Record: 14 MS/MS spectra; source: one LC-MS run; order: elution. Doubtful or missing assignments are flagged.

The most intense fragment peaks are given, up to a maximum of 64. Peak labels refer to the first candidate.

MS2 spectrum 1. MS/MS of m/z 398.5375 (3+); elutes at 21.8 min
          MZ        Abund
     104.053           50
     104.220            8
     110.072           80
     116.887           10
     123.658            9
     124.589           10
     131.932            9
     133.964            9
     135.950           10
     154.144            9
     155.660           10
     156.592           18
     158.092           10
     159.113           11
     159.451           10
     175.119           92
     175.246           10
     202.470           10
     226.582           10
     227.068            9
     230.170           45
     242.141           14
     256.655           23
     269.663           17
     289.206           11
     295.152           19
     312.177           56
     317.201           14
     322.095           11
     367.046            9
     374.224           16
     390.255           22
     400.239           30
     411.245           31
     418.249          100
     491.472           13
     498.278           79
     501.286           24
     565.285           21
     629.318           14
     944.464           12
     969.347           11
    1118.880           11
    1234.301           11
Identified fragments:
| m/z | ion |
|---|---|
| 104.053 | M immonium |
| 110.072 | H immonium |
| 156.592 | y2++ |
| 158.092 | y1-NH3 |
| 175.119 | y1 |
| 230.170 | whole tag |
| 289.206 | a1 |
| 295.152 | y2-NH3 |
| 312.177 | y2 |
| 317.201 | b1 |
| 390.255 | a2 |
| 400.239 | b2-H2O |
| 411.245 | y3 |
| 418.249 | b2 |
| 498.278 | y4 |
| 501.286 | b3-CH4SO |
| 565.285 | b3 |
| 629.318 | y5 |
First choice: (+229.16)-STM(+15.99)MSVHR
How sure: 0.99
Matched intensity: 71% | Precursor neutral mass: 1192.591 Da | Cleavage: one end was not made by the enzyme

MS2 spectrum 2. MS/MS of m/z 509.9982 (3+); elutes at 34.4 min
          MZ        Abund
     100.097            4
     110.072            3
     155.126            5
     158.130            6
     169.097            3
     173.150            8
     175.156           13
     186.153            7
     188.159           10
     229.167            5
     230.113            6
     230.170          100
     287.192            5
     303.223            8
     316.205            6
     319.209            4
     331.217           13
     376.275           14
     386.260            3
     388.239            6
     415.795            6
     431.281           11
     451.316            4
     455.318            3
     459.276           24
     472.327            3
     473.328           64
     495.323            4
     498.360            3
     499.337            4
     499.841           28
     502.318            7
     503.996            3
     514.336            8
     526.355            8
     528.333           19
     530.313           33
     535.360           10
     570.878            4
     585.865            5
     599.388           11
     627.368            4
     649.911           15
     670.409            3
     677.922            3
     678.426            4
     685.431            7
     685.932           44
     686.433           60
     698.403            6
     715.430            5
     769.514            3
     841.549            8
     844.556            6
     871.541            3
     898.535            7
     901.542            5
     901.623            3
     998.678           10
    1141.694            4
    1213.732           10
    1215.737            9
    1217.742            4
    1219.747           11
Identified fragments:
| m/z | ion |
|---|---|
| 230.170 | whole tag |
| 303.223 | a1 |
| 331.217 | b1 |
| 376.275 | y1 |
| 388.239 | b2 |
| 415.795 | y3++ |
| 431.281 | a3 |
| 451.316 | y4++ |
| 455.318 | y2-H2O |
| 459.276 | b3 |
| 473.328 | y2 |
| 499.841 | y5++ |
| 502.318 | a4 |
| 503.996 | p-H2O+++ |
| 526.355 | internal-PAK(+229.16) |
| 528.333 | b7++ |
| 530.313 | b4 |
| 535.360 | y6++ |
| 570.878 | y7++ |
| 599.388 | y8++ |
| 627.368 | b5 |
| 670.409 | a6 |
| 698.403 | b6 |
| 901.623 | y4 |
| 998.678 | y5 |
First choice: (+229.16)-TGAAPAK(+229.16)PK(+229.16)
How sure: 0.99
Matched intensity: 55% | Precursor neutral mass: 1526.973 Da

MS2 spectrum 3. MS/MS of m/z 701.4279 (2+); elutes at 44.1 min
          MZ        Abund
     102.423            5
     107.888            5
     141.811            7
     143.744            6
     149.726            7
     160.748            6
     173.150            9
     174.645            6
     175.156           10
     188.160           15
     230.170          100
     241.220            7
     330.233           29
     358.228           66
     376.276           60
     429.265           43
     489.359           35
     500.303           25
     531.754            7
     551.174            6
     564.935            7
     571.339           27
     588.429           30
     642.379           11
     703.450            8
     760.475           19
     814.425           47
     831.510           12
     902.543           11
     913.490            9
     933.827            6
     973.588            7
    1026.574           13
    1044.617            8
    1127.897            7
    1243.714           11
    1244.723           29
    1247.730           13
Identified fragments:
| m/z | ion |
|---|---|
| 230.170 | whole tag |
| 330.233 | a1 |
| 358.228 | b1 |
| 376.276 | y1 |
| 429.265 | b2 |
| 489.359 | y2 |
| 500.303 | b3 |
| 571.339 | b4 |
| 588.429 | y3 |
| 642.379 | b5 |
| 703.450 | y4 |
| 760.475 | y5 |
| 814.425 | b7 |
| 831.510 | y6 |
| 902.543 | y7 |
| 913.490 | b8 |
| 973.588 | y8 |
| 1026.574 | b9 |
| 1044.617 | y9 |
First choice: (+229.16)-QAAAAGDVIK(+229.16)
How sure: 0.99
Matched intensity: 77% | Precursor neutral mass: 1400.841 Da | Cleavage: one end was not made by the enzyme

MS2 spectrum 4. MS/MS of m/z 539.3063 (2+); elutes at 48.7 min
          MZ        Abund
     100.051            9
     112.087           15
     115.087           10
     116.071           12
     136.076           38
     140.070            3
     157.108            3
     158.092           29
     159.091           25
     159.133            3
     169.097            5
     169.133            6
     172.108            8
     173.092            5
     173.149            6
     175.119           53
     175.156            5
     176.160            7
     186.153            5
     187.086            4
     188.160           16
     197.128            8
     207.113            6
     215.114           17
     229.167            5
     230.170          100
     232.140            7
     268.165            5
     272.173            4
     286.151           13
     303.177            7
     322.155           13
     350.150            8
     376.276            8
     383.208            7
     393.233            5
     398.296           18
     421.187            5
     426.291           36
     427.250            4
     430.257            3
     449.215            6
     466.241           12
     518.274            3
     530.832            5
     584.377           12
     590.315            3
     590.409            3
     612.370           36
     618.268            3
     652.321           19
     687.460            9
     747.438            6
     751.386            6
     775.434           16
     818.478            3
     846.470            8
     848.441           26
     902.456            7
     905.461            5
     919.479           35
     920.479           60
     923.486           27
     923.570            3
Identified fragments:
| m/z | ion |
|---|---|
| 112.087 | R-NH3 immonium |
| 136.076 | Y immonium |
| 157.108 | y1-H2O |
| 158.092 | y1-NH3 |
| 159.091 | W immonium |
| 175.119 | y1 |
| 215.114 | y2-NH3 |
| 230.170 | whole tag |
| 232.140 | y2 |
| 286.151 | y3-NH3 |
| 303.177 | y3 |
| 322.155 | internal-WY-CO |
| 350.150 | internal-WY |
| 398.296 | a2 |
| 421.187 | internal-WYA |
| 426.291 | b2 |
| 449.215 | y4-NH3 |
| 466.241 | y4 |
| 584.377 | a3 |
| 612.370 | b3 |
| 652.321 | y5 |
| 747.438 | a4 |
| 751.386 | y6 |
| 775.434 | b4 |
| 818.478 | a5 |
| 846.470 | b5 |
First choice: (+229.16)-PVWYAGR
How sure: 0.99
Matched intensity: 59% | Precursor neutral mass: 1076.598 Da

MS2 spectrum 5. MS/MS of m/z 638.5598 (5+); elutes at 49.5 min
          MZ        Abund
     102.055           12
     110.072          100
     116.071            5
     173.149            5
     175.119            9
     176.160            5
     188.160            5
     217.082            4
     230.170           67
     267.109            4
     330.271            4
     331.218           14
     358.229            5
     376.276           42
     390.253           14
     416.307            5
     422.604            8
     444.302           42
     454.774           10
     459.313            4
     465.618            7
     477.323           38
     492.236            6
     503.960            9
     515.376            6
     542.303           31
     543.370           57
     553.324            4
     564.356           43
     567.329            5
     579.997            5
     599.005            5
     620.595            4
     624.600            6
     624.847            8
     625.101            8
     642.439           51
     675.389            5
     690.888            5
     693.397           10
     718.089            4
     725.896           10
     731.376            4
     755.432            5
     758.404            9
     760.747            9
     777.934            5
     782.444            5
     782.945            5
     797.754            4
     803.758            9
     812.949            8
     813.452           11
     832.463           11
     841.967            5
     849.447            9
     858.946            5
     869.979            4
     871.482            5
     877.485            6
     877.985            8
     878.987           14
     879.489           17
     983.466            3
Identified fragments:
| m/z | ion |
|---|---|
| 102.055 | E immonium |
| 110.072 | H immonium |
| 217.082 | internal-ES |
| 230.170 | whole tag |
| 267.109 | internal-HE |
| 331.218 | b1 |
| 376.276 | y1 |
| 390.253 | b5++ |
| 416.307 | a2 |
| 422.604 | b7+++ |
| 444.302 | b2 |
| 454.774 | b6++ |
| 459.313 | y2-H2O |
| 465.618 | b8+++ |
| 477.323 | y2 |
| 503.960 | b9+++ |
| 515.376 | a3 |
| 542.303 | b10+++ |
| 543.370 | b3 |
| 564.356 | y3 |
| 579.997 | b11+++ |
| 599.005 | b12+++ |
| 642.439 | b4 |
| 675.389 | y4-H2O |
| 693.397 | y4 |
| 718.089 | b13+++ |
| 725.896 | y10++ |
| 731.376 | internal-EK(+229.16)ED |
| 755.432 | b9++ |
| 760.747 | y15+++ |
| 782.444 | y11++ |
| 782.945 | y11++ 13C |
| 803.758 | y16+++ |
| 812.949 | b10++ |
| 813.452 | b10++ 13C |
| 832.463 | b17+++ |
| 849.447 | y17+++ |
First choice: (+229.16)-TLVVHEK(+229.16)EDDLGK(+229.16)GGNDESTK(+229.16) with an M+1 precursor
How sure: 0.99
Matched intensity: 80% | Precursor neutral mass: 3187.763 Da (M+1 peak)

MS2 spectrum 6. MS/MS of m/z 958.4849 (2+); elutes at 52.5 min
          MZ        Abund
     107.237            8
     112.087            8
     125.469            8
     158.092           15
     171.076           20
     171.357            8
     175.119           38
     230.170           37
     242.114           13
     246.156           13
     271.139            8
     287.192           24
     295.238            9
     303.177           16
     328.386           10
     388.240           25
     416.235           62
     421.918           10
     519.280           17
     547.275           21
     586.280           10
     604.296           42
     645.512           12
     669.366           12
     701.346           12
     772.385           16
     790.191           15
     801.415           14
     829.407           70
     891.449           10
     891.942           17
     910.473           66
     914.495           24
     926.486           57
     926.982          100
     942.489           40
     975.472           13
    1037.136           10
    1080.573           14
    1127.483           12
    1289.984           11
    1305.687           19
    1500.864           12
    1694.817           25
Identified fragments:
| m/z | ion |
|---|---|
| 112.087 | R-NH3 immonium |
| 158.092 | y1-NH3 |
| 171.076 | internal-P(+15.99)G |
| 175.119 | y1 |
| 230.170 | whole tag |
| 242.114 | internal-P(+15.99)GA |
| 246.156 | y2 |
| 287.192 | b1 |
| 303.177 | y3 |
| 388.240 | a2 |
| 416.235 | b2 |
| 519.280 | a3 |
| 547.275 | b3 |
| 586.280 | b4-H2O |
| 604.296 | b4 |
| 669.366 | y7-CH4SO |
| 701.346 | b5 |
| 772.385 | b6 |
| 801.415 | a7 |
| 829.407 | b7 |
| 910.473 | y10-CH4SO |
| 914.495 | a8 |
| 926.486 | p-CH4SO++ |
| 926.982 | p-CH4SO++ 13C |
| 942.489 | b8 |
| 1080.573 | y12-CH4SO |
| 1305.687 | y15-CH4SO |
First choice: (+229.16)-GEMGPAGIP(+15.99)GAP(+15.99)GLM(+15.99)GAR
How sure: 0.70
Precursor neutral mass: 1914.955 Da

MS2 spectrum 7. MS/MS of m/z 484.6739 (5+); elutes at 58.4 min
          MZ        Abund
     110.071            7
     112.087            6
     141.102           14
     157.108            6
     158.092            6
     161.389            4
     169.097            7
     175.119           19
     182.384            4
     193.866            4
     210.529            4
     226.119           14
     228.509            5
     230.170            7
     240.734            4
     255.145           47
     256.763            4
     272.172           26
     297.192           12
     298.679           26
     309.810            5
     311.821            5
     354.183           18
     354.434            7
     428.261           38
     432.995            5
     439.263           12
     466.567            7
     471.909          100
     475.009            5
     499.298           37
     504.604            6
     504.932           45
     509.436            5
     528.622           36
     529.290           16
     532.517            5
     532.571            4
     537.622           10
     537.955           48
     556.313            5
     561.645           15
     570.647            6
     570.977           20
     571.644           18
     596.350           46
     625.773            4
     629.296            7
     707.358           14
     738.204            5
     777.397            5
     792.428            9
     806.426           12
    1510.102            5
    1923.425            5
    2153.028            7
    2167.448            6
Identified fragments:
| m/z | ion |
|---|---|
| 112.087 | R-NH3 immonium |
| 157.108 | y1-H2O |
| 158.092 | y1-NH3 |
| 175.119 | y1 |
| 226.119 | internal-PAG |
| 230.170 | whole tag |
| 255.145 | y2-NH3 |
| 272.172 | y2 |
| 298.679 | y6++ |
| 428.261 | y4 |
| 499.298 | y5 |
| 596.350 | y6 |
First choice: (+229.16)-NGLASPPLDILASGGTEPAGVPR with an M+1 precursor
How sure: 0.50
Could also be: (+229.16)-N(+0.98)GLASPPLDILASGGTEPAGVPR (confidence 0.10)
Precursor neutral mass: 2418.333 Da (M+1 peak)

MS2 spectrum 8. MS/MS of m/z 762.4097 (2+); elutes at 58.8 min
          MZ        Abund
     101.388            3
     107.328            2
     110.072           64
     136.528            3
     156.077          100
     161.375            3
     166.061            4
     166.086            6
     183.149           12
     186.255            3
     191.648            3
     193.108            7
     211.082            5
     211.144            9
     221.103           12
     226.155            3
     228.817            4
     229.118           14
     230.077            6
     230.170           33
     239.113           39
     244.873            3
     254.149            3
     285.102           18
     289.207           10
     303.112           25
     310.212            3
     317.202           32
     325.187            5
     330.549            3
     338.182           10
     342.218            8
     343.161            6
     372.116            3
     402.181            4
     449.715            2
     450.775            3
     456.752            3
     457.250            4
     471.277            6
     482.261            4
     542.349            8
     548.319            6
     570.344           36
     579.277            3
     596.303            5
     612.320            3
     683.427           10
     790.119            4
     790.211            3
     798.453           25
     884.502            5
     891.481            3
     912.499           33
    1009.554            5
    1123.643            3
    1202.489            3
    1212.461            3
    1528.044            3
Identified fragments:
| m/z | ion |
|---|---|
| 110.072 | H immonium |
| 156.077 | y1 |
| 183.149 | internal-PL-CO |
| 211.144 | internal-PL |
| 229.118 | internal-ID |
| 230.077 | internal-DN |
| 230.170 | whole tag |
| 239.113 | y2-CH4SO |
| 254.149 | internal-PGV |
| 285.102 | y2-H2O |
| 289.207 | a1 |
| 303.112 | y2 |
| 310.212 | internal-PLV |
| 317.202 | b1 |
| 325.187 | internal-NPL |
| 338.182 | y3-CH4SO |
| 343.161 | internal-IDN |
| 402.181 | y3 |
| 457.250 | internal-PLVM(+15.99) |
| 471.277 | b3 |
| 482.261 | internal-PGVID |
| 542.349 | a4 |
| 548.319 | y5-CH4SO |
| 570.344 | b4 |
| 596.303 | internal-PGVIDN |
| 612.320 | y5 |
| 683.427 | b5 |
| 798.453 | b6 |
| 884.502 | a7 |
| 912.499 | b7 |
| 1009.554 | b8 |
First choice: (+229.16)-SPGVIDNPLVM(+15.99)H
How sure: 0.99
Matched intensity: 84% | Precursor neutral mass: 1522.805 Da | Cleavage: one end was not made by the enzyme

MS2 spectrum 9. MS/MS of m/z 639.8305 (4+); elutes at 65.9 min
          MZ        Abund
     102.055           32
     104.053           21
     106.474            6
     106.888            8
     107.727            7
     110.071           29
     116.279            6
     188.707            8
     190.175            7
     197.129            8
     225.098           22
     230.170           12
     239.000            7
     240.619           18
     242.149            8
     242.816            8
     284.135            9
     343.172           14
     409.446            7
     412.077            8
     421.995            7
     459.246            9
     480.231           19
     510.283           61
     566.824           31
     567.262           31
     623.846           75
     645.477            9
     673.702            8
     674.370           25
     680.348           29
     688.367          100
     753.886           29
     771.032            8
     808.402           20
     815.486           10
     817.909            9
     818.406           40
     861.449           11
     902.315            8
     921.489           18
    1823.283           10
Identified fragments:
| m/z | ion |
|---|---|
| 102.055 | E immonium |
| 104.053 | M immonium |
| 110.071 | H immonium |
| 225.098 | internal-SH |
| 230.170 | whole tag |
| 240.619 | y4++ |
| 242.149 | internal-IQ |
| 284.135 | y5++ |
| 343.172 | y3 |
| 480.231 | y4 |
| 510.283 | b5++ |
| 566.824 | b6++ |
| 567.262 | y5 |
| 623.846 | b7++ |
| 680.348 | y6 |
| 688.367 | b8++ |
| 753.886 | b9++ |
| 808.402 | y7 |
| 818.406 | b10++ |
| 921.489 | y8 |
First choice: (+229.16)-K(+229.16)MEGDLNEMEIQLSHAN(-17.03)R
How sure: 0.70
Precursor neutral mass: 2555.293 Da

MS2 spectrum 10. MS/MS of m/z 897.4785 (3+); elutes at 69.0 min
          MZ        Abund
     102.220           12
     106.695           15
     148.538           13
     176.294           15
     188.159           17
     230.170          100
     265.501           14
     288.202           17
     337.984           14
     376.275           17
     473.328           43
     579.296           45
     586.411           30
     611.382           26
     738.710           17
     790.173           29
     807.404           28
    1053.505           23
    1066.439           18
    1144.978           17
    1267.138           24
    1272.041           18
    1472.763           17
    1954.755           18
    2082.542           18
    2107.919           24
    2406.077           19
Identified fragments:
| m/z | ion |
|---|---|
| 230.170 | whole tag |
| 376.275 | y1 |
| 473.328 | y2 |
| 579.296 | b3 |
| 586.411 | y3 |
| 611.382 | y6++ |
| 807.404 | b5 |
First choice: (+229.16)-FSDLDSASVDSDK(+229.16)YDLPK(+229.16) with an M+1 precursor
How sure: 0.90
Matched intensity: 44% | Precursor neutral mass: 2689.414 Da (M+1 peak)

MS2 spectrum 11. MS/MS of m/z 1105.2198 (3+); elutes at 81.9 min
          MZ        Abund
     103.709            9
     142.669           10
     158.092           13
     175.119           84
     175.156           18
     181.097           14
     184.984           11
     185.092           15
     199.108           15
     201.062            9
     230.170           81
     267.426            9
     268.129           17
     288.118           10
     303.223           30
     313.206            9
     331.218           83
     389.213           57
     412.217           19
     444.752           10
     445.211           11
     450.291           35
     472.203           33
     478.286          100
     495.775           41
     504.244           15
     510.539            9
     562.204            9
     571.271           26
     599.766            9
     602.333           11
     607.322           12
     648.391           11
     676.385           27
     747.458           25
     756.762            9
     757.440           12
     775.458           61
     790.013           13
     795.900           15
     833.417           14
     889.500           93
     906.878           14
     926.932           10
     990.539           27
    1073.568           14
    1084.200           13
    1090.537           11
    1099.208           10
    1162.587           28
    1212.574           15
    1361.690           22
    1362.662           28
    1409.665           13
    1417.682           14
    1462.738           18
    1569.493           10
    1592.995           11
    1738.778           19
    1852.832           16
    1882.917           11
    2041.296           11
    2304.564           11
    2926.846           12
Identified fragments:
| m/z | ion |
|---|---|
| 158.092 | y1-NH3 |
| 175.119 | y1 |
| 181.097 | internal-PT-H2O |
| 185.092 | internal-PS |
| 199.108 | internal-PT |
| 230.170 | whole tag |
| 288.118 | internal-TGE |
| 303.223 | a1 |
| 331.218 | b1 |
| 389.213 | y3 |
| 412.217 | internal-PTVN |
| 450.291 | a2 |
| 472.203 | internal-PSTGE |
| 478.286 | b2 |
| 495.775 | y6++ |
| 504.244 | y4 |
| 571.271 | internal-PSTGEV |
| 602.333 | internal-DK(+229.16)E |
| 648.391 | a4 |
| 676.385 | b4 |
| 747.458 | a5 |
| 757.440 | b5-H2O |
| 775.458 | b5 |
| 889.500 | b6 |
| 990.539 | y6 |
| 1073.568 | b8 |
| 1162.587 | y8 |
| 1362.662 | y10 |
| 1738.778 | y13 |
First choice: (+229.16)-TFPTVNPSTGEVIC(+45.99)QVAEGDK(+229.16)EDVDR with an M+3 precursor
How sure: 0.90
Could also be: (+229.16)-TFPTVNPSTGEVIC(+45.99)Q(+0.98)VAEGDK(+229.16)EDVDR with an M+2 precursor (confidence 0.05)
Matched intensity: 71% | Precursor neutral mass: 3312.638 Da (M+3 peak)

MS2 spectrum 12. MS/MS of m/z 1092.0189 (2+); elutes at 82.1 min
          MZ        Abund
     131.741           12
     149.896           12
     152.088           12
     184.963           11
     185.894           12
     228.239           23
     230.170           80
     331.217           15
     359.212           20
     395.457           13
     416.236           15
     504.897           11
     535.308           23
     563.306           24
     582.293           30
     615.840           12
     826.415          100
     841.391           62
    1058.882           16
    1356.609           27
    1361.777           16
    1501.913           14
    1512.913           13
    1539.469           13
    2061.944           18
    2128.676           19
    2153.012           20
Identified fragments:
| m/z | ion |
|---|---|
| 230.170 | whole tag |
| 331.217 | a1 |
| 359.212 | b1 |
| 416.236 | b2 |
| 535.308 | a3 |
| 563.306 | b3 |
| 582.293 | y3 |
| 826.415 | y5 |
| 841.391 | b5 |
| 1356.609 | b10 |
First choice: (+229.16)-EGFYDLSAEDPFGC(+45.99)K(+229.16) with an M+1 precursor
How sure: 0.90
Matched intensity: 62% | Precursor neutral mass: 2182.023 Da (M+1 peak)

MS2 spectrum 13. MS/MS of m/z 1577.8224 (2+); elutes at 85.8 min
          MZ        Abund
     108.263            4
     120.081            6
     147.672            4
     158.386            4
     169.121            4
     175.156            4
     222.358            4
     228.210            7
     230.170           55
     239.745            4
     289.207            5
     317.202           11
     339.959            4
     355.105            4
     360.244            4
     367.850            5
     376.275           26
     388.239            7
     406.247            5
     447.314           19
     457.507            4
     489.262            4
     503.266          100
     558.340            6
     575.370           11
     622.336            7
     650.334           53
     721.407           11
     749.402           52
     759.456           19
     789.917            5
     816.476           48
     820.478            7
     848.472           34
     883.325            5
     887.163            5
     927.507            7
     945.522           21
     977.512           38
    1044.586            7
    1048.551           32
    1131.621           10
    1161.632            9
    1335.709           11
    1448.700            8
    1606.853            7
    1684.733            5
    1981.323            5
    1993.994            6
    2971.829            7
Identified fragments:
| m/z | ion |
|---|---|
| 120.081 | F immonium |
| 230.170 | whole tag |
| 289.207 | a1 |
| 317.202 | b1 |
| 360.244 | a2 |
| 376.275 | y1 |
| 388.239 | b2 |
| 447.314 | y2 |
| 503.266 | b3 |
| 558.340 | y3-NH3 |
| 575.370 | y3 |
| 622.336 | a4 |
| 650.334 | b4 |
| 721.407 | a5 |
| 749.402 | b5 |
| 759.456 | y5 |
| 816.476 | y6 |
| 820.478 | a6 |
| 848.472 | b6 |
| 927.507 | y7-H2O |
| 945.522 | y7 |
| 977.512 | b7 |
| 1044.586 | y8 |
| 1048.551 | b8 |
| 1131.621 | y9 |
| 1161.632 | b9 |
| 1335.709 | y11 |
| 1448.700 | b12 |
| 1606.853 | y14 |
First choice: (+229.16)-SADFVVEAIGDDVGTLGFSVEGPSQAK(+229.16) with an M+1 precursor
How sure: 0.99
Matched intensity: 86% | Precursor neutral mass: 3153.630 Da (M+1 peak)

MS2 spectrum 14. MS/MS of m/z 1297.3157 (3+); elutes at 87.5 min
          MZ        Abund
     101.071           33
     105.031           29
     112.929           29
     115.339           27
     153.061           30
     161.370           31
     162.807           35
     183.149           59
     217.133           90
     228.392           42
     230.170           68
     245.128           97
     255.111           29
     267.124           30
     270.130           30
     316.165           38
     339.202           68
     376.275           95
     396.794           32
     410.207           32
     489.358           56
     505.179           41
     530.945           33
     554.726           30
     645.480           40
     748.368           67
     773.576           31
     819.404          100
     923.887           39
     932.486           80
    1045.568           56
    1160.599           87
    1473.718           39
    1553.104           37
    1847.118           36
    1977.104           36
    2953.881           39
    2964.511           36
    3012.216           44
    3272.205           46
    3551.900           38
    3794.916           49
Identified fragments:
| m/z | ion |
|---|---|
| 101.071 | Q immonium |
| 230.170 | whole tag |
| 316.165 | internal-PFA |
| 339.202 | internal-PLQ |
| 376.275 | y1 |
| 489.358 | y2 |
| 748.368 | b5 |
| 819.404 | b6 |
| 932.486 | b7 |
| 1045.568 | b8 |
| 1160.599 | b9 |
| 1473.718 | y10 |
First choice: (+229.16)-SSQSEALLDTTNN(+0.98)GLPFAPLQTFTDEEMMIK(+229.16) with an M+2 precursor
How sure: 0.70
Could also be: (+229.16)-SSQSEALLDTTN(+0.98)NGLPFAPLQTFTDEEMMIK(+229.16) with an M+2 precursor (confidence 0.15)
Precursor neutral mass: 3888.925 Da (M+2 peak)

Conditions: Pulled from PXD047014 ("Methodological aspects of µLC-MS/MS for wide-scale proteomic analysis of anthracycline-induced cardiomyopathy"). Sample species: Oryctolagus cuniculus. Sample conditions: strain: New Zealand White; material: left ventricular myocardium; tmt channels: daunorubicin-treated and saline control, 3 animals each. The protease used was trypsin. Fragmentation: HCD; instrument: Q Exactive.